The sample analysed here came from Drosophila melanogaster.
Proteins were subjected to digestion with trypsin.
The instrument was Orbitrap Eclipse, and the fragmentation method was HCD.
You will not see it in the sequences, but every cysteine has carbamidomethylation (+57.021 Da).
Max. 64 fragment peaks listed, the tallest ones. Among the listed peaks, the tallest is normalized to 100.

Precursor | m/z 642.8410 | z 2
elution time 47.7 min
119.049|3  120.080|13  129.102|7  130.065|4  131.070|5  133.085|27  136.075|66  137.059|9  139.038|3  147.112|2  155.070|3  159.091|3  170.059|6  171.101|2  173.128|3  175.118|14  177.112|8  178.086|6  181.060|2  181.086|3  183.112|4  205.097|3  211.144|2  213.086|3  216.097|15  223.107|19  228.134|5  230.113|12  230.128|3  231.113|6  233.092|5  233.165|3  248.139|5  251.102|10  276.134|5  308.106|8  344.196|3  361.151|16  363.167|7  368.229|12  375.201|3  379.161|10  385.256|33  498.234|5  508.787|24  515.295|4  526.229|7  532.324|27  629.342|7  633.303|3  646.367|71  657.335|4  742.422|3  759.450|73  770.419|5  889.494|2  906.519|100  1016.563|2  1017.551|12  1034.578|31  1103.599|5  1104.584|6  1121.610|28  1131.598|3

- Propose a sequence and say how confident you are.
  YSQFINFPIR
Estimated confidence: very strong, 99%

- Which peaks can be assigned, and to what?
  120.080 [F immonium], 136.075 [Y immonium], 175.118 [y1], 211.144 [int(PI)], 216.097 [int(SQ)], 223.107 [a2], 228.134 [int(IN)], 233.092 [b2-H2O], 248.139 [int(QF-CO)], 251.102 [b2], 276.134 [int(QF)], 361.151 [b3-H2O], 363.167 [int(SQF)], 368.229 [y3-NH3], 375.201 [int(FIN)], 379.161 [b3], 385.256 [y3], 498.234 [a4], 515.295 [y4-NH3], 526.229 [b4], 532.324 [y4], 629.342 [y5-NH3], 646.367 [y5], 742.422 [y6-NH3], 759.450 [y6], 889.494 [y7-NH3], 906.519 [y7], 1017.551 [y8-NH3], 1034.578 [y8], 1103.599 [y9-H2O], 1104.584 [y9-NH3], 1121.610 [y9]

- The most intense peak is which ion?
  m/z: 906.519 | Ion: y7 | Description: the last 7 residues (FINFPIR), charge 1+

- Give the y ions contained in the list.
  y1, y3, y4, y5, y6, y7, y8 and y9.